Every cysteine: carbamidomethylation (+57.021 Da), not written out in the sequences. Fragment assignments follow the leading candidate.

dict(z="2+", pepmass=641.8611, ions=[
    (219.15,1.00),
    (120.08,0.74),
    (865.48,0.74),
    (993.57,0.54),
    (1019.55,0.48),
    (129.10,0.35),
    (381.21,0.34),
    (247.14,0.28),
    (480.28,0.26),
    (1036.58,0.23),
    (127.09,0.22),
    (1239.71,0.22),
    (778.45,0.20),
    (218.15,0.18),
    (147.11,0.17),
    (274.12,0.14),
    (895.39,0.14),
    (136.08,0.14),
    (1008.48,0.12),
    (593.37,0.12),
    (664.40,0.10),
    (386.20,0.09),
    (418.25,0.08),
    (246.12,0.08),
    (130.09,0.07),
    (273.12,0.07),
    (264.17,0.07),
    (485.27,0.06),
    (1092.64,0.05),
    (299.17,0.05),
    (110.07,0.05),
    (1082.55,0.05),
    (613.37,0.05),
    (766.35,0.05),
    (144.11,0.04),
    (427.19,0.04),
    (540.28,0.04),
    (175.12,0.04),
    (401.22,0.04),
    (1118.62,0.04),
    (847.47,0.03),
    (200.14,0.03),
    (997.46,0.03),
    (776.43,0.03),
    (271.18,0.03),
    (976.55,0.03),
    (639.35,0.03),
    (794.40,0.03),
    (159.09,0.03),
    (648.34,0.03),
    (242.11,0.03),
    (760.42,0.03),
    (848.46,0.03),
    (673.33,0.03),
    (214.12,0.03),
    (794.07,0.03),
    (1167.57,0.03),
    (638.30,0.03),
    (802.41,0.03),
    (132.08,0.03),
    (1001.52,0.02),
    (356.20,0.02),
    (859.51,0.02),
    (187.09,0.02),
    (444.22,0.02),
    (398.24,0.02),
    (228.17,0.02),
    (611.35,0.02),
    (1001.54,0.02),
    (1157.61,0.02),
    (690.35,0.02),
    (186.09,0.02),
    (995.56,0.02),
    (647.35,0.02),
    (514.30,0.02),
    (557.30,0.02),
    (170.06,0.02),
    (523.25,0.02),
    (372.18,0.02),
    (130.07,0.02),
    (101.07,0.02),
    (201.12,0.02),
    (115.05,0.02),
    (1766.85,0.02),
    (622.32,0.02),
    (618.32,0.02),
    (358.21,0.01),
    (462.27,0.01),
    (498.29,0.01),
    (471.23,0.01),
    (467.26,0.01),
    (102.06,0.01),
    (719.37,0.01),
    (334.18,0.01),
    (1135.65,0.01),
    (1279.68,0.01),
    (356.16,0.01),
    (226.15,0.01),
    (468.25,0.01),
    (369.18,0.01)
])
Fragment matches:
- y1 +K, 147.11
- y2 +A, 218.15
- y3 +Y, 381.21
- y4 +V, 480.28
- y5 +I, 593.37
- y6 +A, 664.40
- y7 +N, 778.45
- y8 +S, 865.48
- y9 +K(carb), 1036.58
- y10 +V, 1135.65
- b2 +FV, 247.14
- b3 +K(carb), 418.25
- b6 +SNA, 690.35
- y1-H2O, 129.10
- y1-NH3, 130.09
- y2-H2O, 200.14
- y2-NH3, 201.12
- y4-H2O, 462.27
- y8-H2O, 847.47
- y8-NH3, 848.46
- y9-NH3, 1019.55
- b3-NH3, 401.22
- b6-NH3, 673.33
- a2, 219.15
- int. NA, 186.09
- int. VK(carb), 271.18
- int. SNA, 273.12
- int. NAI, 299.17
- int. VYA, 334.18
- int. VK(carb)S, 358.21
- int. SNAI, 386.20
- int. NAIV, 398.24
- int. K(carb)SNA, 444.22
- immonium F, 120.08
- immonium Y, 136.08
Best candidate: FVK(carb)SNAIVYAK [good]
Modified residues: carbamylation on K3
Monoisotopic mass: 1281.7081 Da
Share of listed intensity explained: 67%
Bond coverage: 10 of 10
Measured neutral mass: 1281.708 Da

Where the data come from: In terms of species, the sample is from Enterobacter cloacae. The sample was digested using trypsin. Analysis was carried out on Q Exactive Plus. Fragments with a clear isotope pattern were recalculated as singly charged ions.